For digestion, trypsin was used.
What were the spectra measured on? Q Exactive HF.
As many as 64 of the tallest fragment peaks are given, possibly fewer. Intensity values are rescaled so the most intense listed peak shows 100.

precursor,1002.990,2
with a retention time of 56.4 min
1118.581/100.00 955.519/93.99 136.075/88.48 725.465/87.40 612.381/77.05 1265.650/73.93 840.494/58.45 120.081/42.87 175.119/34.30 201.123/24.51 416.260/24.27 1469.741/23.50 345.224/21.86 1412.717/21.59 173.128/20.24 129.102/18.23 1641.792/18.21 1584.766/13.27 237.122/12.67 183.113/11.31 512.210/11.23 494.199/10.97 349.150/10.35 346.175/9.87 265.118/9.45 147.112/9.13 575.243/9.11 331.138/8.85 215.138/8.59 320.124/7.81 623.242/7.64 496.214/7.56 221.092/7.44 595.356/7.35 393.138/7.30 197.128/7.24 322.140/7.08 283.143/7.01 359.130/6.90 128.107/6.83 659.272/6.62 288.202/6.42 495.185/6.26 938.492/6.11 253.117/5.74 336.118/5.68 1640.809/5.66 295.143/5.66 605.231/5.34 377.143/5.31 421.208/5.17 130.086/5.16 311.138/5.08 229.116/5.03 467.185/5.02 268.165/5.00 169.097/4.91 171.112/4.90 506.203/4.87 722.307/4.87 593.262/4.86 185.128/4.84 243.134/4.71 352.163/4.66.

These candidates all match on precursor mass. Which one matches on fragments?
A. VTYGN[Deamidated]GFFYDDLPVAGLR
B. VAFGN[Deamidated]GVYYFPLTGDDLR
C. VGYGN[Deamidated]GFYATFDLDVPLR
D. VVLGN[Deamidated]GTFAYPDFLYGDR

The answer is A. Matched b and y ions per candidate: 16 for A, 3 for B, 2 for C and 1 for D.

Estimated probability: 99%
Peak identities:
m/z 1118.58: y10
m/z 955.52: y9
m/z 136.08: Imm-Y
m/z 725.47: y7
m/z 612.38: y6
m/z 1265.65: y11
m/z 840.49: y8
m/z 120.08: Imm-F
m/z 175.12: y1
m/z 201.12: b2
m/z 416.26: y4
m/z 1469.74: y13
m/z 345.22: y3
m/z 1412.72: y12
m/z 173.13: a2
m/z 1641.79: y15
m/z 1584.77: y14
m/z 237.12: internal-TY-CO
m/z 183.11: b2-H2O
m/z 346.18: b3-H2O
m/z 265.12: internal-TY
m/z 575.24: b6-H2O
m/z 320.12: internal-N[Deamidated]GF
m/z 221.09: internal-YG
m/z 595.36: y6-NH3
m/z 393.14: internal-YGN[Deamidated]G
m/z 197.13: internal-PV
m/z 322.14: internal-TYG
m/z 283.14: internal-FY-CO
m/z 288.20: y2
m/z 938.49: y9-NH3
m/z 336.12: internal-YGN[Deamidated]
m/z 295.14: internal-FF
m/z 377.14: internal-GN[Deamidated]GF
m/z 421.21: b4
m/z 311.14: internal-FY
m/z 229.12: internal-DL
m/z 268.17: internal-PVA
m/z 171.11: internal-VA
m/z 722.31: b7-H2O
m/z 352.16: internal-GFF